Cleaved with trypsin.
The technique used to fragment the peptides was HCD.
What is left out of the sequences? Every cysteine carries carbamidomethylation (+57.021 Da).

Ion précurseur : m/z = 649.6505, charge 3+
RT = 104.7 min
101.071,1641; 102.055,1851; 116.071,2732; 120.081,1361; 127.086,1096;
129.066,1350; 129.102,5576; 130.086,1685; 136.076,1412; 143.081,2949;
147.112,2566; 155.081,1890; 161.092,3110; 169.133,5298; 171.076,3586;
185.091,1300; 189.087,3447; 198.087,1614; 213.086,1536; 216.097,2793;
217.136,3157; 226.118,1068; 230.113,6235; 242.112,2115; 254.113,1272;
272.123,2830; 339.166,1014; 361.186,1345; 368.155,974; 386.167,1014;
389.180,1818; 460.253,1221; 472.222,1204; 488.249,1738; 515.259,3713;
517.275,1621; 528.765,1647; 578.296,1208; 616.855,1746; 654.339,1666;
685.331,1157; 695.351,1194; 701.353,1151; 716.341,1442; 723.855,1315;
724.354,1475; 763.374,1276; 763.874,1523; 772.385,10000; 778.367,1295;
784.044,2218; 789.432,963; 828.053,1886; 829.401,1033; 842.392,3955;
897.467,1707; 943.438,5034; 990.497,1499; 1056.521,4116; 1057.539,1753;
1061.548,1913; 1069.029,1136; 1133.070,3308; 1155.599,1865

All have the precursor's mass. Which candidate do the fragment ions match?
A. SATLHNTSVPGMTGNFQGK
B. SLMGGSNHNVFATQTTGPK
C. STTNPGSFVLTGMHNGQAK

Answer: C

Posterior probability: 99%
Annotation:
  101.071 imm Q
  120.081 imm F
  127.086 internal PG-CO
  129.102 y1-H2O
  130.086 y1-NH3
  147.112 y1
  155.081 internal PG
  161.092 a2
  171.076 b2-H2O
  189.087 b2
  198.087 internal TN-H2O
  216.097 internal TN
  242.112 internal PGS
  272.123 b3-H2O
  386.167 b4-H2O
  389.180 internal PGSF
  472.222 y9++
  488.249 internal PGSFV
  517.275 y5
  528.765 y10++
  578.296 y11++
  654.339 y6
  695.351 y13++
  723.855 y14++
  724.354 y14++ 13C
  763.374 y15-H2O++
  763.874 y15-NH3++
  772.385 y15++
  829.401 y16++
  842.392 y8
  943.438 y9
  1056.521 y10
  1155.599 y11